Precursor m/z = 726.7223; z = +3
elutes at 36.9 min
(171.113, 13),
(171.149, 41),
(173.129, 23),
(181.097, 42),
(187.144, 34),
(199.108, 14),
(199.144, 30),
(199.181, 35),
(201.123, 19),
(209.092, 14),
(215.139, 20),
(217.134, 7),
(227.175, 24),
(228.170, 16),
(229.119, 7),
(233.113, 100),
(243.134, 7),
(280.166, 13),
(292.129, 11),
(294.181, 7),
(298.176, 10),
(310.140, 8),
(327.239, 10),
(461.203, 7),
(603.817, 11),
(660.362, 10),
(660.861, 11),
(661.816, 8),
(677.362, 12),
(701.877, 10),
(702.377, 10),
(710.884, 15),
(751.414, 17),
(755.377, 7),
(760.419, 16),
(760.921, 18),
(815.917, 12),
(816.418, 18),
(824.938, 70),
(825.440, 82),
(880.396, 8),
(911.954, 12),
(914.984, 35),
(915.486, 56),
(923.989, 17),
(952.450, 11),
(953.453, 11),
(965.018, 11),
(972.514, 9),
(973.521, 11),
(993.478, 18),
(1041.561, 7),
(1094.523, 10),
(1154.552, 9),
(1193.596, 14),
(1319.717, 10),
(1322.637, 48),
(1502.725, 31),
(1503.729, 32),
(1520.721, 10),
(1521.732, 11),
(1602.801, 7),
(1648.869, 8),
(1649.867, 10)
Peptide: VVKPFTDANPHITVEPTVVD, probability 99%
Chemical formula: C99H156N24O31; Explained intensity: 70%; Bond coverage: 10 of 19; From protein: Extracellular solute-binding protein family 1 (Cthe_1020, A3DE73); Location: 70-89; Organism: Acetivibrio thermocellus; Precursor neutral mass: 2177.145 Da; Cleavage: one end was not made by the enzyme
Peak labels: 233.113 -> y2+, 199.144 -> b2+, 327.239 -> b3+, 972.514 -> b9+, 603.817 -> b11++, 1319.717 -> b12+, 660.362 -> b12++, 710.884 -> b13++, 760.419 -> b14++, 1648.869 -> b15+, 824.938 -> b15++, 923.989 -> b17++, 973.521 -> b18++, 701.877 -> b13-H2O++, 702.377 -> b13-NH3++, 751.414 -> b14-H2O++, 816.418 -> b15-NH3++, 914.984 -> b17-H2O++, 965.018 -> b18-NH3++, 171.149 -> a2+, 171.113 -> internal PT-CO, 173.129 -> internal TV-CO, 181.097 -> internal PT-H2O, 187.144 -> internal IT-CO, 199.108 -> internal PT, 201.123 -> internal TV, 215.139 -> internal IT, 228.170 -> internal VK, 229.119 -> internal VE, 280.166 -> internal PTV-H2O, 298.176 -> internal PTV, 461.203 -> internal PFTD, 677.362 -> internal PHITVE, 660.861 -> b12++ 13C, 760.921 -> b14++ 13C, 825.440 -> b15++ 13C, 915.486 -> b17-H2O++ 13C, 1649.867 -> b15+ 13C

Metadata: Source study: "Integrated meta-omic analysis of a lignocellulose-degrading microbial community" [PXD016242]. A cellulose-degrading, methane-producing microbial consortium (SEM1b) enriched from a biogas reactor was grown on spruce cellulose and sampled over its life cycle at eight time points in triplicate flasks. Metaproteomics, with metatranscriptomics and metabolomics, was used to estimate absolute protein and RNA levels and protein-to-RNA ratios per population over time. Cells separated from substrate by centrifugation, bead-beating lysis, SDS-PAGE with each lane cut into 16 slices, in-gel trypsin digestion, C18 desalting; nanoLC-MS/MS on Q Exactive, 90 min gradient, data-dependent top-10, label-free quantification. For digestion, trypsin was used. Fragmentation was carried out by HCD, with Q Exactive as the instrument.